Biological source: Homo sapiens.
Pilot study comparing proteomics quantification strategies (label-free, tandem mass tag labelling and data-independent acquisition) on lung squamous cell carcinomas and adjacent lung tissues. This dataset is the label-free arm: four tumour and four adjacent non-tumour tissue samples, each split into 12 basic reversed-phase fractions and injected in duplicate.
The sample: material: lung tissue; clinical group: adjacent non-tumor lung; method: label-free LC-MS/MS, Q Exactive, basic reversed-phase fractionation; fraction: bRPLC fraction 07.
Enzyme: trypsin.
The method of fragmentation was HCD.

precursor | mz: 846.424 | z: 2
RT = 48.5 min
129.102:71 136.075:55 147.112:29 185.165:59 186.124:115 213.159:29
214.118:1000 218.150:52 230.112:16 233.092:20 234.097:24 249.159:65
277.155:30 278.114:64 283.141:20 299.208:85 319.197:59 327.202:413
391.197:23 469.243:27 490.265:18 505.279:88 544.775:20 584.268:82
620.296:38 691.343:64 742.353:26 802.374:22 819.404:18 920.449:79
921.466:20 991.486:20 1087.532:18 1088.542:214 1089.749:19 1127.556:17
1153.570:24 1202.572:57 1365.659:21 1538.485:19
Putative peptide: [+43.0058]-AVIYNPATQADWTAK
Conf.: confident, 99%
Also possible: none close
Modified residues: carbamylation on the N-terminus
Molecular formula: C76H114N20O24
Protein: Myosin-10 (MYH10, P35580)
Protein positions: 19-33
Residues whose order the peaks leave open: A1-V2
Ions assigned:
b2 214.118
b3 327.202
y10 1088.542
a2 186.124
y4 505.279
a3 299.208
int PATQAD 584.268
y8 920.449
y1-H2O 129.102
int IY-CO 249.159
y6 691.343
int YN 278.114
y3 319.197
int VI-CO 185.165
y11 1202.572
Imm-Y 136.075
y2 218.150
y5 620.296
int IY 277.155
y1 147.112
int VI 213.159
int PATQA 469.243
int IYN 391.197
y7-NH3 802.374
y12 1365.659
y10++ 544.775
y9 991.486
int NPA 283.141
y7 819.404
b4 490.265
int TQ 230.112